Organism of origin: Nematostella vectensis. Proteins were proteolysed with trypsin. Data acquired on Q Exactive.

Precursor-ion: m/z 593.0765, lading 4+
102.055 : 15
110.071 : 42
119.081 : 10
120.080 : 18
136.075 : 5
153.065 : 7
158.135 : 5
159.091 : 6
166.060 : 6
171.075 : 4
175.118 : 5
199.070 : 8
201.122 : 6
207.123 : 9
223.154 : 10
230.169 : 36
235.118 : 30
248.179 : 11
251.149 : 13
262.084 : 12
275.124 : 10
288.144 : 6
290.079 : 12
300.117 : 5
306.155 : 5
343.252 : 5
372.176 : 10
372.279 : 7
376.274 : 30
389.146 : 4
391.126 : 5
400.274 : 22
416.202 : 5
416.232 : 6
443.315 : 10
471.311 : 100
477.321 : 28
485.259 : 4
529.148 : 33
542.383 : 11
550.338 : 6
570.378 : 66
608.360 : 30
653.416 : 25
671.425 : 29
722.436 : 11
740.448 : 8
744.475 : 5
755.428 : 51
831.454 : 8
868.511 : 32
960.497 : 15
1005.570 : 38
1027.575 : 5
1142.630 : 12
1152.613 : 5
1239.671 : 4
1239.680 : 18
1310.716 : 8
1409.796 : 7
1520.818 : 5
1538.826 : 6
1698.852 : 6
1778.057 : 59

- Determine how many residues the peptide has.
  17 residues.

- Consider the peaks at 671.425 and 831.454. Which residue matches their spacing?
  gap=160.029; residue=cysteine (C) with carbamidomethylation; residue mass=160.031

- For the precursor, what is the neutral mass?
  Evaluating 4 × (m/z − 1.00728) gives 2368.277 Da.

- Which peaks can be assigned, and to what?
  376.27 y1+ +K(tmt); 477.32 y2+ +T; 608.36 y3+ +M; 755.43 y4+ +F; 868.51 y5+ +L; 1005.57 y6+ +H; 1142.63 y7+ +H; 1239.68 y8+ +P; 1310.72 y9+ +A; 1409.80 y10+ +V; 1538.83 y11+ +E; 1698.85 y12+ +C(cam); 400.27 b2+ +(tmt)-GL; 471.31 b3+ +A; 570.38 b4+ +V; 671.43 b5+ +T; 831.45 b6+ +C(cam); 960.50 b7+ +E; 1520.82 y11-H2O+; 653.42 b5-H2O+; 372.28 a2+; 443.32 a3+; 542.38 a4+; 201.12 int VT; 207.12 int PH-CO; 223.15 int HL-CO; 235.12 int PH; 251.15 int HL; 262.08 int TC(cam); 275.12 int HH; 290.08 int C(cam)E; 306.16 int APH; 372.18 int PHH; 389.15 int C(cam)EV; 391.13 int TC(cam)E; 485.26 int PHHL; 102.06 imm E; 110.07 imm H; 120.08 imm F; 230.17 tag ion

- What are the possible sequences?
  (tmt)-GLAVTC(cam)EVAPHHLFMTK(tmt) [high]

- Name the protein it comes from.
  Multifunctional protein CAD (NEMVEDRAFT_v1g189113, A7SF31), residues 1640 to 1656; it is shared, with other genes numbering 1.

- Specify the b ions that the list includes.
  b2, b3, b4, b5, b6 and b7.

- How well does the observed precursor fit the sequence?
  The m/z should be 593.0773 in theory, so the error is -1.4 ppm.

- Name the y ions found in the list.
  y1, y2, y3, y4, y5, y6, y7, y8, y9, y10, y11 and y12.